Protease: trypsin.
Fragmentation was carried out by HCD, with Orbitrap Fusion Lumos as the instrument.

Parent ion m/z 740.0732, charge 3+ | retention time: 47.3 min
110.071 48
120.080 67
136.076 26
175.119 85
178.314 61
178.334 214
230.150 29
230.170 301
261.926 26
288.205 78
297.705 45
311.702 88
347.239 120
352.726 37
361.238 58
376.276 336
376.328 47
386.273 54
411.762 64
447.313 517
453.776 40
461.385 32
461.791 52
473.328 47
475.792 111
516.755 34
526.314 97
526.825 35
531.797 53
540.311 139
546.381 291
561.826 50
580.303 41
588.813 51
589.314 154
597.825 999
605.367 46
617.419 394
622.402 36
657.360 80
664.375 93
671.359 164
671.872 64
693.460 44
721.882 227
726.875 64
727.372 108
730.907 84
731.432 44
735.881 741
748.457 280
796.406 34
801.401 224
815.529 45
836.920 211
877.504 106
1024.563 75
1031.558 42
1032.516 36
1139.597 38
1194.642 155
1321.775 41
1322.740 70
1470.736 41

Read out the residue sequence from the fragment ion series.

A precursor at m/z 740.0732 with charge 3+ means a neutral mass of 2217.198 Da.

Series: y; read from: C-terminus; start: water plus a proton (19.018):
y1 376.276: +357.258 = K(+229.16)
y2 447.313: +71.037 = A
y3 546.381: +99.068 = V
y4 617.419: +71.038 = A
y5 748.457: +131.038 = M
y6 877.504: +129.047 = E
y7 1024.563: +147.059 = F
y8 1139.597: +115.034 = D
MH+ minus the last y ion: 1078.61 = an open gap

For the b series, read from the N-terminus and start from a proton (1.007):
b1 386.273: +385.266 = R with the terminal +229.16
b3 622.402: +236.129 = a gap that may be H + V (this step gives no order)
b? 1194.642: +572.240 = an open gap

Between the cleavages of b 622.402 and y 1139.597, by the precursor mass: 457.21 = an open gap

Reading, N- to C-terminus: (+229.16)-R(236.129 Da)(457.21 Da)DFEMAVAK(+229.16) (unresolved stretches are given as masses).

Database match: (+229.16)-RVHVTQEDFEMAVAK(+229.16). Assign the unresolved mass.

236.129 = VH (calculated 236.127)
457.21 = VTQE (calculated 457.217)
Whole peptide: calculated 2217.198 Da, measured 2217.198.

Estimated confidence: very strong, 99%
Marked peaks: H immonium at 110.071, F immonium at 120.080, whole tag at 230.170, b3²⁺ at 311.702, b4-NH3²⁺ at 352.726, b4²⁺ at 361.238, y1 at 376.276, b1 at 386.273, b5²⁺ at 411.762, y2 at 447.313, b6²⁺ at 475.792, b7-NH3²⁺ at 531.797, b7²⁺ at 540.311, y3 at 546.381, b8-NH3²⁺ at 589.314, b8²⁺ at 597.825, b3-NH3 at 605.367, y4 at 617.419, b3 at 622.402, b9²⁺ at 671.359, b10-H2O²⁺ at 726.875, b10-NH3²⁺ at 727.372, y5-NH3 at 731.432, b10²⁺ at 735.881, y5 at 748.457, b11²⁺ at 801.401, b12²⁺ at 836.920, y6 at 877.504, y7 at 1024.563, y8 at 1139.597, b8 at 1194.642